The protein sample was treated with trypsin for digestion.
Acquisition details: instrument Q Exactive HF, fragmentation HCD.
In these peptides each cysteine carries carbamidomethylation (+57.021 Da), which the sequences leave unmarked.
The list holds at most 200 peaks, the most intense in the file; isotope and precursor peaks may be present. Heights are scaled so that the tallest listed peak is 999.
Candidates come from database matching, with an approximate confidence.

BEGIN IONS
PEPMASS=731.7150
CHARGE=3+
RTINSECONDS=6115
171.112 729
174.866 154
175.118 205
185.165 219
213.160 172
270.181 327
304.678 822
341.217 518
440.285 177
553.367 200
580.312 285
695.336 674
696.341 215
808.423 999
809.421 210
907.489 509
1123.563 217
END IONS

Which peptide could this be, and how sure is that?
AVVAVLVDDTSSEVLDELYR (prob. 0.99)

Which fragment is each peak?
b2 171.11
y1 175.12
int(VL-CO) 185.17
int(VL) 213.16
b3 270.18
b4 341.22
b5 440.29
b6 553.37
y4 580.31
y5 695.34
y5 isotope 696.34
y6 808.42
y6 isotope 809.42
y7 907.49
y9 1123.56

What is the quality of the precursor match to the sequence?
A theoretical m/z of 731.7144 puts the error at +0.9 ppm.

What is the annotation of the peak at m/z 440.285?
mz=440.285; ion=b5; description=the first 5 residues (AVVAV), charge 1+